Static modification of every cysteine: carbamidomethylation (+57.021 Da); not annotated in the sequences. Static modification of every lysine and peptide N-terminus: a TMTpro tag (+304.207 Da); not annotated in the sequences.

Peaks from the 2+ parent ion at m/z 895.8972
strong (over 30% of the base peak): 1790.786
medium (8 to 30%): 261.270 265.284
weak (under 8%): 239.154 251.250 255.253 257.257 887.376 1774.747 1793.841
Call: CDNSQFQCTNGR
Probability: 60%
Observed mass: 1789.780 Da
Peak labels:
| m/z | ion |
|---|---|
| 887.376 | precursor-NH3²⁺ |
| 1790.786 | precursor |

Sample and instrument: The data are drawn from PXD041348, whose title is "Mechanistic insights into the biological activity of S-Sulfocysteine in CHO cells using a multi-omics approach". Species sampled: Cricetulus griseus. The sample: run type: fraction series; strain: CHO-K1 GS; material: cells; extract: tryptic peptides, high pH reversed-phase fraction; fraction: fraction 2. Digestion enzyme: trypsin. Data were collected on timsTOF Pro.